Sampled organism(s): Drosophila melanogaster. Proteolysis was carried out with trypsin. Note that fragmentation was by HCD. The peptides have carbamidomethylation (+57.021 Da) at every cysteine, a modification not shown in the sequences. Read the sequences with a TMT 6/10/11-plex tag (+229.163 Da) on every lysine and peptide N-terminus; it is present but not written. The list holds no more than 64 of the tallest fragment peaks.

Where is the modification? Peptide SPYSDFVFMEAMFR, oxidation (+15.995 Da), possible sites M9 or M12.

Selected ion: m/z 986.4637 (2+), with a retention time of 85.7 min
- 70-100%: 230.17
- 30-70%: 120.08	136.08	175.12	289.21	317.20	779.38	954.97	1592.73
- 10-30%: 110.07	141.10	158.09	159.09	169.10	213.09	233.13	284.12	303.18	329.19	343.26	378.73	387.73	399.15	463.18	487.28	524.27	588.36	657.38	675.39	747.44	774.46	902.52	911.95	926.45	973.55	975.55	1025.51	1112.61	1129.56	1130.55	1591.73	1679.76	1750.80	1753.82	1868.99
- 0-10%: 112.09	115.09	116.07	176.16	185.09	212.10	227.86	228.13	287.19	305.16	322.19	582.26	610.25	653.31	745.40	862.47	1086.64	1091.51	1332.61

The ion evidence from y4 at 524.27 and y5 at 653.31 matches a modified M9 and not a modification on M12. The modified residue is M9: SPYSDFVFM[Oxidation]EAMFR.

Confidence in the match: almost certain
Identified fragments: imm(R-NH3) 112.09, imm(F) 120.08, imm(Y) 136.08, y1-NH3 158.09, y1 175.12, tag ion 230.17, a1 289.21, y2-NH3 305.16, b1 317.20, y2 322.19, int PYSD 463.18, y4 524.27, int PYSDF 610.25, y5 653.31, b5 779.38, b6 926.45, b7 1025.51, y9-CH4SO 1129.56, y13-CH4SO 1591.73